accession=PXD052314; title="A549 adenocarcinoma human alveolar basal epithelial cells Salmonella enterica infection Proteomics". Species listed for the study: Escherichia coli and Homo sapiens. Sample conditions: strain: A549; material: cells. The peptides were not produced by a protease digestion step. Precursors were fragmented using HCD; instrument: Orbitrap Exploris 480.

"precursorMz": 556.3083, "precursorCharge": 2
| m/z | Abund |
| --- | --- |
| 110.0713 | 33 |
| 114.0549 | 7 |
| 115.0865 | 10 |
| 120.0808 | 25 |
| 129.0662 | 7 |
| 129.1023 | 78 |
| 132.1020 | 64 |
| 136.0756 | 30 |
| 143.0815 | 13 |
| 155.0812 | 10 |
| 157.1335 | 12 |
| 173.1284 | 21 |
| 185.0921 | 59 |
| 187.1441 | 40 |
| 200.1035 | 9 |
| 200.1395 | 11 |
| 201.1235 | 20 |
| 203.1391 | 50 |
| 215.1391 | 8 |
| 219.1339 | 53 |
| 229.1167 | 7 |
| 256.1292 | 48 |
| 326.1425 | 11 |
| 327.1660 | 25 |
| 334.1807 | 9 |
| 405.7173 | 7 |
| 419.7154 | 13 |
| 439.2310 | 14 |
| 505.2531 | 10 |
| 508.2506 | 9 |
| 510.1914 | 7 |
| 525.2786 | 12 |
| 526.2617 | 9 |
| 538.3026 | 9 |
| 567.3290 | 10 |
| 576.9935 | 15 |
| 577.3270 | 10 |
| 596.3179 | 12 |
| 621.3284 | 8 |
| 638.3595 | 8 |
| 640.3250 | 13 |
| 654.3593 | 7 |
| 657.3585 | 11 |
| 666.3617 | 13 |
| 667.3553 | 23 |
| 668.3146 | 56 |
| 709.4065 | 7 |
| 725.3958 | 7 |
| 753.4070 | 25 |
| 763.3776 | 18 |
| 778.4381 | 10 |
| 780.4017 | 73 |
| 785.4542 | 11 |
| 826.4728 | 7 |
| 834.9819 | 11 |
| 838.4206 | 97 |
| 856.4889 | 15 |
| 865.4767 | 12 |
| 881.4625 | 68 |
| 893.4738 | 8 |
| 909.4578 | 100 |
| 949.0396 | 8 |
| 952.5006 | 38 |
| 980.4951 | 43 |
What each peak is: 114.0549: b1+, 132.1020: y1+, 185.0921: b2+, 201.1235: y2-H2O+, 219.1339: y2+, 256.1292: b3+, 327.1660: b4+, 439.2310: PNNL internal, 526.2617: PNNLS internal, 638.3595: a7+, 640.3250: y6-NH3+, 657.3585: y6+, 666.3617: b7+, 763.3776: b8-NH3+, 780.4017: b8+, 785.4542: y7+, 856.4889: y8+
Putative IDs:
* (+42.01)-AAAAKPNNLSL	99%
Calculated mass: 1110.6033 Da
Error: -1.1 ppm
Explained intensity: 31%
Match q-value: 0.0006
Precursor neutral mass: 1110.602 Da